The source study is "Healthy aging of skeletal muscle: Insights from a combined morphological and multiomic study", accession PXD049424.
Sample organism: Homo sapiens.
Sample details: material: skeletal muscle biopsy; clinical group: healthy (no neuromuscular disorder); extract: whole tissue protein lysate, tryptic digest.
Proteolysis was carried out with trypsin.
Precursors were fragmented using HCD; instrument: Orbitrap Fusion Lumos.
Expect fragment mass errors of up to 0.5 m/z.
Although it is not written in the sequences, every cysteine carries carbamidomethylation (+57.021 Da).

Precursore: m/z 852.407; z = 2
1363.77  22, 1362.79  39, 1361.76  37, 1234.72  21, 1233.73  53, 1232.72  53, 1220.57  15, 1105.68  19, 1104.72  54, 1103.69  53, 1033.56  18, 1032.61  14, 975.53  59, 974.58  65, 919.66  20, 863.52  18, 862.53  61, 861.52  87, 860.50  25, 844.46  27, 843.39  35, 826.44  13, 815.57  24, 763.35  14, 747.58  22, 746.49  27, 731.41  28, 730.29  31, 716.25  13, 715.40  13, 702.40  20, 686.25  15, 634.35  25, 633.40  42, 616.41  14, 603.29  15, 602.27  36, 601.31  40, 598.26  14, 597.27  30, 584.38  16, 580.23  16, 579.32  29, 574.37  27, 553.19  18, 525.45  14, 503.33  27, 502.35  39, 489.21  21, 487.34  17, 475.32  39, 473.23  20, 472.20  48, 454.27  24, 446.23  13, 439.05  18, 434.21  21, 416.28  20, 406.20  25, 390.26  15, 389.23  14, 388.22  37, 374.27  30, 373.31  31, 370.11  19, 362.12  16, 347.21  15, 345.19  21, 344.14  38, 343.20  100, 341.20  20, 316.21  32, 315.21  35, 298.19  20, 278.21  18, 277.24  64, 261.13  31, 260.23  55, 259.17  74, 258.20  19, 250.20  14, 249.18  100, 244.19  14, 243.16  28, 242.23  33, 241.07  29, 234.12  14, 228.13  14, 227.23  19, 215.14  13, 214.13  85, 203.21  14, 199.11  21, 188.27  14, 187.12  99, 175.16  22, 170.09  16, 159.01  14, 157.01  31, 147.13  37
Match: [Formyl]-GAGEEEEIDIMELLK [0.85]
Mods: formylation on the N-terminus | Calculated monoisotopic mass: 1702.7971 Da | Backbone bonds with an ion: 12 of 14 | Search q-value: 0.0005 | Protein match: Titin (TTN, Q8WZ42)
Peak labels: 147.13 [y1+], 157.01 [b2+], 214.13 [b3+], 242.23 [y2-H2O+], 315.21 [a4+], 343.20 [b4+], 373.31 [y3+], 454.27 [b5-H2O+], 472.20 [b5+], 473.23 [b5+ 13C], 502.35 [y4+], 601.31 [b6+], 616.41 [y5-NH3+], 633.40 [y5+], 730.29 [b7+], 746.49 [y6+], 861.52 [y7+], 862.53 [y7+ 13C], 974.58 [y8+], 1103.69 [y9+], 1232.72 [y10+], 1361.76 [y11+], 1362.79 [y11+ 13C]